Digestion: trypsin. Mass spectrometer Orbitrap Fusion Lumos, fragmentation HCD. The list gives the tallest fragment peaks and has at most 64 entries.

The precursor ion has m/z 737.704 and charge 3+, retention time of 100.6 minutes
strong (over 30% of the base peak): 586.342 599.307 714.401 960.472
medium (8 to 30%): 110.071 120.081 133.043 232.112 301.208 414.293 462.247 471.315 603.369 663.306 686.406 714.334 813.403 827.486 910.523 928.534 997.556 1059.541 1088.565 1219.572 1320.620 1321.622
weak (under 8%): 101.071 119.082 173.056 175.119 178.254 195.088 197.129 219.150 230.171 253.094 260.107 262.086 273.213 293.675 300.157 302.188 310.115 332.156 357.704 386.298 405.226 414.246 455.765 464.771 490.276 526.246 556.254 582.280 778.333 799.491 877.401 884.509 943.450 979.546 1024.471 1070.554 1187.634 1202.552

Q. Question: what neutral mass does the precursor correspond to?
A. Applying (m/z − 1.00728) × 3 yields 2210.090 Da.

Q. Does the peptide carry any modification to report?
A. Yes, this peptide carries a TMT 6/10/11-plex tag on the N-terminus, carbamidomethylation on C8 and oxidation on M16.

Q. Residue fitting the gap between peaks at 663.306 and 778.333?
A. The spacing of 115.027 matches aspartate (D), whose residue mass is 115.027.

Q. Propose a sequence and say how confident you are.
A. [TMT6plex]-AIGDQLTC[Carbamidomethyl]VFVDHGFM[Oxidation]R (0.99)

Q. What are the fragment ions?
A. imm Q (101.071) | imm H (110.071) | imm F (120.081) | imm C(cam) (133.043) | GD internal (173.056) | y1 (175.119) | HG internal (195.088) | tag ion (230.171) | C[Carbamidomethyl]V-CO internal (232.112) | DH internal (253.094) | C[Carbamidomethyl]V internal (260.107) | TC[Carbamidomethyl] internal (262.086) | a1 (273.213) | y5-CH4SO 2+ (300.157) | b1 (301.208) | DHG internal (310.115) | y5 2+ (332.156) | a2 (386.298) | y3-CH4SO (405.226) | b2 (414.293) | y4-CH4SO (462.247) | b3 (471.315) | y4 (526.246) | b4 (586.342) | y5-CH4SO (599.307) | y5 (663.306) | a5 (686.406) | y6-CH4SO (714.334) | b5 (714.401) | y6 (778.333) | a6 (799.491) | y7-CH4SO (813.403) | b6 (827.486) | y7 (877.401) | b7-H2O (910.523) | b7 (928.534) | y8-CH4SO (960.472) | y8 (1024.471) | y9-CH4SO (1059.541) | b8-H2O (1070.554) | b8 (1088.565) | b9 (1187.634) | y10-CH4SO (1219.572) | y11-CH4SO (1320.620) | y11-CH4SO isotope (1321.622)

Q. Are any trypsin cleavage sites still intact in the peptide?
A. No missed sites.